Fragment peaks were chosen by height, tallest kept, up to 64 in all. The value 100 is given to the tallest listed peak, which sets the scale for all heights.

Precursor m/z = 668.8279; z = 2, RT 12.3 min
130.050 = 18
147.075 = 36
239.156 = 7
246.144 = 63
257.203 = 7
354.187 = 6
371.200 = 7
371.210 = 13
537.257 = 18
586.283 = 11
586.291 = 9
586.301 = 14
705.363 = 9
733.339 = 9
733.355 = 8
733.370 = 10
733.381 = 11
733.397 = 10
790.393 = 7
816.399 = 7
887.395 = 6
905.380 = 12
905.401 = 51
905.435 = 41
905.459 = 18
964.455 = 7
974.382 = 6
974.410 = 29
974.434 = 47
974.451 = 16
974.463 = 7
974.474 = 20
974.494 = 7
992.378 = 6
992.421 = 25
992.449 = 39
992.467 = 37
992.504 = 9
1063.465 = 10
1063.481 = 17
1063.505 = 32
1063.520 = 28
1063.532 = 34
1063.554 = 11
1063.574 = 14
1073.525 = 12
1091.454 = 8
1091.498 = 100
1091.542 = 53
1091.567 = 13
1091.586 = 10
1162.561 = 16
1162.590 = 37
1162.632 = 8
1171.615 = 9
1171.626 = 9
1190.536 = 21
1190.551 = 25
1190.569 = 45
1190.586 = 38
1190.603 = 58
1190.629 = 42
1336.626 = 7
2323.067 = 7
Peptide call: RVDSAGFGDSVVQ (confidence 99%)
Mods: none
Monoisotopic mass: 1335.6419 Da
Precursor mass error: -0.5 ppm
Cleavages seen: 8 of 12
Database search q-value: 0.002
From protein: Integrin alpha-X (ITGAX, P20702)
Protein positions: 31-43
Observed mass: 1335.641 Da
Annotation: 147.075: y1; 246.144: y2; 371.200: b3; 586.291: b6; 733.370: b7; 790.393: b8; 905.401: b9; 992.449: b10; 1091.498: b11; 1190.586: b12; 130.050: y1-NH3; 586.283: y6-H2O; 733.355: y7-H2O; 1063.465: y11-H2O; 1162.561: y12-H2O; 239.156: b2-NH3; 354.187: b3-NH3; 887.395: b9-H2O; 974.434: b10-H2O; 1073.525: b11-H2O; 537.257: b11-H2O++; 705.363: a7; 964.455: a10; 1063.505: a11; 1162.590: a12; 1336.626: p

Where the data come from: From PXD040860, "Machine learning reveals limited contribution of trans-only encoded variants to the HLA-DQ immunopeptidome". The sample is from Homo sapiens. Recorded for this sample: run type: fraction series; strain: IHW09004; material: HLA-homozygous B lymphoblastoid cells; medium: RPMI with 15% fetal bovine serum and sodium pyruvate; extract: HLA-DQ-bound peptides (SPVL3 antibody affinity eluate); fraction: RP-HPLC fraction 18. These are peptides measured without any protease digest. MS instrument: TripleTOF 5600.